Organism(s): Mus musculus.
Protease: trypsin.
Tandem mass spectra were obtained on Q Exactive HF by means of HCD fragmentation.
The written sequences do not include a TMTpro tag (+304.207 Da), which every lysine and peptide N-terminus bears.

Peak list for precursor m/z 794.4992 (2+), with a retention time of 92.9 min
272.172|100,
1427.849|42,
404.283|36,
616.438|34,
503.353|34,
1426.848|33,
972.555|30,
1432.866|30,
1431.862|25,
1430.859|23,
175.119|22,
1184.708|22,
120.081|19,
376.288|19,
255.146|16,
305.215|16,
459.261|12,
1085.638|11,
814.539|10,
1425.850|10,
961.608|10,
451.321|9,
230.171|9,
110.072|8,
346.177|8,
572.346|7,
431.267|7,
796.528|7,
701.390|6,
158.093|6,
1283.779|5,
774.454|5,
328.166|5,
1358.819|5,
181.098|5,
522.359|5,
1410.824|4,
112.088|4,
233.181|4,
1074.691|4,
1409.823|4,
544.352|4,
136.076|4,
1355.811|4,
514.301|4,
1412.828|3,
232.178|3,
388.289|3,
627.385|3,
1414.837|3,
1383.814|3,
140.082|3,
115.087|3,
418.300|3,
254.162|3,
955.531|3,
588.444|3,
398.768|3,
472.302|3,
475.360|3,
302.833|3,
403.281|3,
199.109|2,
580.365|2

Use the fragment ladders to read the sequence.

Precursor at m/z 794.4992 and 2+, hence neutral mass 1586.984 Da.

The y series goes from the C-terminus, and its starting value is water plus a proton (19.018):
y1 175.119: +156.101 = R
y2 272.172: +97.053 = P
y4 514.301: +242.129 = a gap consistent with E + L/I
y5 627.385: +113.084 = L/I
y6 774.454: +147.069 = F
y8 972.555: +198.101 = a gap consistent with P + T
y9 1085.638: +113.083 = L/I
y10 1184.708: +99.070 = V
Taking the last y ion from MH+ leaves 403.28 = V with the terminal +304.21

Series: b; read from: N-terminus; start: a proton (1.007):
b1 404.283: +403.276 = V with the terminal +304.21
b2 503.353: +99.070 = V
b3 616.438: +113.085 = L/I
b5 814.539: +198.101 = a gap consistent with P + T
b6 961.608: +147.069 = F
b7 1074.691: +113.083 = L/I

What the steps support is VVL<gap 198.101>FL<gap 242.129>PR; they leave the rest open. Mass does not tell L from I, so L stands for either.

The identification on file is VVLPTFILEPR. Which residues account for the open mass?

- PT: calculated 198.100, observed 198.101
- LE: calculated 242.127, observed 242.129
Its calculated mass is 1586.972 Da, and the precursor gives 1586.984.

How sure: firm
Ions assigned: 175.119 y1, 272.172 y2, 514.301 y4, 627.385 y5, 774.454 y6, 972.555 y8, 1085.638 y9, 1184.708 y10, 404.283 b1, 503.353 b2, 616.438 b3, 814.539 b5, 961.608 b6, 1074.691 b7, 158.093 y1-NH3, 254.162 y2-H2O, 255.146 y2-NH3, 955.531 y8-NH3, 796.528 b5-H2O, 376.288 a1, 475.360 a2, 588.444 a3, 181.098 int PT-H2O, 199.109 int PT, 328.166 int PTF-H2O, 346.177 int PTF, 459.261 int LPTF, 572.346 int PTFIL, 701.390 int PTFILE, 112.088 immonium R-NH3, 120.081 immonium F, 305.215 cleaved tag